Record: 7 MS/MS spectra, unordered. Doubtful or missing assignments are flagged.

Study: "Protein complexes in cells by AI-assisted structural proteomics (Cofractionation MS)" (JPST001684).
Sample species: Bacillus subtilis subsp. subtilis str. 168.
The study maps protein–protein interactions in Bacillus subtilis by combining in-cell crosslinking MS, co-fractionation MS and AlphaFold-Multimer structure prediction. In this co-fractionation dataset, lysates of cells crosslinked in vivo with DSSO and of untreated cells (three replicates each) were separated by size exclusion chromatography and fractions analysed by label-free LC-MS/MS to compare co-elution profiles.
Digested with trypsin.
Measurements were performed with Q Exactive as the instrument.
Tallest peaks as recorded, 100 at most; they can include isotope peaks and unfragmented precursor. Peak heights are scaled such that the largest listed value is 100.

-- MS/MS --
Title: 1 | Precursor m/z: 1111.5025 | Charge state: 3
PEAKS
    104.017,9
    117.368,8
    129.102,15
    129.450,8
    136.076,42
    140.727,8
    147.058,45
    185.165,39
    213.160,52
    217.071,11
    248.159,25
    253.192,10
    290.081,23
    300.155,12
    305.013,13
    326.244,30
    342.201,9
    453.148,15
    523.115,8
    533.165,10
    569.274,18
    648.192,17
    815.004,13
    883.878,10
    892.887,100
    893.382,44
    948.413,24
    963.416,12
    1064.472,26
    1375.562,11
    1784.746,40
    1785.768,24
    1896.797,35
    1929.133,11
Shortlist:
  YDC[+71.0371]DQDALLVLVEPSGPAC[+71.0371]HTGSYSC[+71.0371]FTK (confidence 0.45)
  YDC[+71.0371]DQDALIVLVEPSGPAC[+71.0371]HTGSYSC[+71.0371]FTK (confidence 0.45)
Leucine and isoleucine cannot be told apart here.
Peak assignments (top candidate):
892.887 y16 2+
213.160 internal LV
893.382 y16 2+ 13C
136.076 Y immonium
1784.746 y16
185.165 internal LV-CO
1896.797 y17-NH3
326.244 internal LLV
1064.472 y9
248.159 y2
948.413 y17-H2O 2+
290.081 internal DC[+71.0371]
569.274 y4
453.148 b3
129.102 y1-H2O
963.416 y8
300.155 internal DAL
1375.562 y11
883.878 y16-H2O 2+
533.165 internal DC[+71.0371]DQ
342.201 internal LVE

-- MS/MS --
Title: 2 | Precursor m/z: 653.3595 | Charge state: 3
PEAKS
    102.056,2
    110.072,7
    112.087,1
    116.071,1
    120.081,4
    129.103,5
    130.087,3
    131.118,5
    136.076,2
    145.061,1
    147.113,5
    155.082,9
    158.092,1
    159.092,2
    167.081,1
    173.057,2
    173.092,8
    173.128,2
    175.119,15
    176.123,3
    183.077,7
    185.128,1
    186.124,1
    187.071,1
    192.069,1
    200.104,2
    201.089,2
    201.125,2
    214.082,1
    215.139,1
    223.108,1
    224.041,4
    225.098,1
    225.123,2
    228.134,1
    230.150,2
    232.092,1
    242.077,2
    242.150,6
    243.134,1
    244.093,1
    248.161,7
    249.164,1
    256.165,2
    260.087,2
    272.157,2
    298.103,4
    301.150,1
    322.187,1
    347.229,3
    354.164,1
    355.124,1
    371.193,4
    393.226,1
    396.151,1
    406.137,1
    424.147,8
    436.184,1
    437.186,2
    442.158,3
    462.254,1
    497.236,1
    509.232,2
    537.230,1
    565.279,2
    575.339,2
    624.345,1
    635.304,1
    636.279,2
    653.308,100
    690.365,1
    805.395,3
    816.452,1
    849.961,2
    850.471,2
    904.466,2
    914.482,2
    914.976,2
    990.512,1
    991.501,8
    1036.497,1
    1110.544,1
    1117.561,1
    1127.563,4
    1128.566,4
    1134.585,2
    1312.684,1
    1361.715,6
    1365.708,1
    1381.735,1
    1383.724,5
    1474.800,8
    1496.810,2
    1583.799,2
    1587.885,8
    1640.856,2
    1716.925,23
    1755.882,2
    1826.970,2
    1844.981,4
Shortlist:
  IQELINLTNASESTIRR (confidence 0.99)
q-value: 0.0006
Peak assignments:
1716.925 y15
175.119 y1
1587.885 y14
1474.800 y13
1361.715 y12
242.150 b2
1844.981 y16
371.193 b3
176.123 y1 13C
914.482 y16-NH3 2+
102.056 E immonium
225.123 b2-NH3
849.961 y15-H2O 2+
914.976 y16-NH3 2+ 13C
850.471 y15-H2O 2+ 13C
1826.970 y16-H2O
1134.585 y10
624.345 y11 2+
354.164 b3-NH3
1117.561 y10-NH3
158.092 y1-NH3
112.087 R-NH3 immonium

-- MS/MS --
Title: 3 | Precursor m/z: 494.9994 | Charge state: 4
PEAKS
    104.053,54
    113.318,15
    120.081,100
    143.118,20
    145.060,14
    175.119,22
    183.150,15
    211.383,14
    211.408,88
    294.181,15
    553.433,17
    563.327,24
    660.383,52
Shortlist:
  SGGGVRPGFEGGQMPLFQR (confidence 0.60)
Peak assignments:
120.081 F immonium
104.053 M immonium
660.383 y5
563.327 y4
175.119 y1
145.060 b2

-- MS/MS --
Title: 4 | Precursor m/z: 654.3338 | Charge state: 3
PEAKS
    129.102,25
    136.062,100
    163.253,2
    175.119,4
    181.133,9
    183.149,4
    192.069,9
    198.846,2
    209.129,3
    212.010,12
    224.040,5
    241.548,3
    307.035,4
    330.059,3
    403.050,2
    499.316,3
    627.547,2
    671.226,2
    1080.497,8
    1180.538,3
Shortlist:
  KKELEAIGM(+15.99)LNNFYM(+15.99)K (confidence 0.60)
Peak assignments:
129.102 b2 2+
499.316 b4

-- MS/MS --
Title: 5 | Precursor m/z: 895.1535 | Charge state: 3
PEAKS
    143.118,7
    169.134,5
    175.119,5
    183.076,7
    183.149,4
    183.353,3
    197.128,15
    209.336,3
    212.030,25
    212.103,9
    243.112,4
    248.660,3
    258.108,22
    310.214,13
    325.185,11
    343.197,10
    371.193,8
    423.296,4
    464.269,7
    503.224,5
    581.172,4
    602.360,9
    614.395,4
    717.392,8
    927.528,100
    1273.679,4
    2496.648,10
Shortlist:
  EAGIPVILFNSPYNQLPIDSNIIR (confidence 0.90)
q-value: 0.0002
Peak assignments:
927.528 y8
258.108 b3
197.128 internal PV
310.214 internal IPV
343.197 a4
602.360 y5
371.193 b4
717.392 y6
183.076 b2-H2O
464.269 y8 2+
175.119 y1
169.134 internal PV-CO
503.224 internal PYNQ
423.296 internal IPVI

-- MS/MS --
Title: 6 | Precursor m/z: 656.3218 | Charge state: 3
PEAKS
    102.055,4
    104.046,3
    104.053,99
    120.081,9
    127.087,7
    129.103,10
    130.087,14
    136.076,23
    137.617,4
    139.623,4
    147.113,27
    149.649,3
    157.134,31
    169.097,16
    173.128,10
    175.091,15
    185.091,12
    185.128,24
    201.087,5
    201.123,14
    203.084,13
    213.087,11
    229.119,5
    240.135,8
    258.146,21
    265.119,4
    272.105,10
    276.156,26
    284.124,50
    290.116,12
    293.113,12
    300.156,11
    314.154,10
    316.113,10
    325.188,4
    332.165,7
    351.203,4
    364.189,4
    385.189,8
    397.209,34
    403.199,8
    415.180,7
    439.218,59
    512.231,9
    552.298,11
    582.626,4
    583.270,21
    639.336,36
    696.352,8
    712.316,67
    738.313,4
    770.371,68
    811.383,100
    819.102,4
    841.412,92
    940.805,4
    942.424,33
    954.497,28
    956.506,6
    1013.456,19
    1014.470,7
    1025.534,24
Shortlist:
  DPAIDAEVMALAMSIYEK (confidence 0.99)
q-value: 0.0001
Peak assignments:
811.383 b8
104.053 M immonium
841.412 y7
770.371 y6
712.316 b7
439.218 y3
284.124 b3
639.336 y5
397.209 b4
942.424 b9
157.134 internal AI-CO
954.497 y8
147.113 y1
276.156 y2
185.128 internal AI
1025.534 y9
136.076 Y immonium
583.270 b6
258.146 y2-H2O
1013.456 b10
169.097 internal PA
175.091 internal MA-CO
130.087 y1-NH3
201.123 internal SI
203.084 internal MA
185.091 a2
293.113 internal YE
290.116 internal AMS
552.298 y4
300.156 internal AID
213.087 b2
272.105 internal AMS-H2O
129.103 y1-H2O
316.113 internal DAE
314.154 internal MSI-H2O
173.128 internal SI-CO
512.231 b5
403.199 internal LAMS
415.180 internal DAEV
332.165 internal MSI
201.087 internal AE
229.119 internal ID
265.119 internal YE-CO
364.189 internal SIY
102.055 E immonium

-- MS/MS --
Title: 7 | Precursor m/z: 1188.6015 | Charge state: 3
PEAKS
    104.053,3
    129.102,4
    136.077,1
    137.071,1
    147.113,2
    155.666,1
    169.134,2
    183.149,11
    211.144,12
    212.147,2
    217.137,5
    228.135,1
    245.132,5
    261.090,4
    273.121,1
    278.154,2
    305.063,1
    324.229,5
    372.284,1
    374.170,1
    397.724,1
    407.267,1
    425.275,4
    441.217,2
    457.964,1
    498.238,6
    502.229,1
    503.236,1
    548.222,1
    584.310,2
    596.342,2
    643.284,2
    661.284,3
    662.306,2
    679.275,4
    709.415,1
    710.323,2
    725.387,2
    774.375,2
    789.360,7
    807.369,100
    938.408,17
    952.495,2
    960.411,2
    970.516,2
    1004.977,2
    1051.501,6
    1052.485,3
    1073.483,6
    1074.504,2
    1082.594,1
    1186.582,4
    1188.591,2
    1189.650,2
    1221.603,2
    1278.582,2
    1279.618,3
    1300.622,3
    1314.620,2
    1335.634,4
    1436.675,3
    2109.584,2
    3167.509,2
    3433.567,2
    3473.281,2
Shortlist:
  IMTWELSETIAGVIMEPIITGGGILMPPDGYMK (confidence 0.90)
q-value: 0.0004
Peak assignments:
807.369 y7
938.408 y8
211.144 internal PI
183.149 internal PI-CO
789.360 y7-H2O
1073.483 b9-H2O
1051.501 y9
498.238 y4
324.229 internal PII
245.132 b2
217.137 a2
1335.634 y13
261.090 internal ME
425.275 internal PIIT
129.102 y1-H2O
1186.582 b10-H2O
1436.675 y14
104.053 M immonium
710.323 y6
774.375 b6
212.147 internal PI 13C
1221.603 y11
278.154 y2
643.284 b5-H2O
147.113 y1
441.217 y3
136.077 Y immonium
228.135 internal AGV
273.121 internal TGGG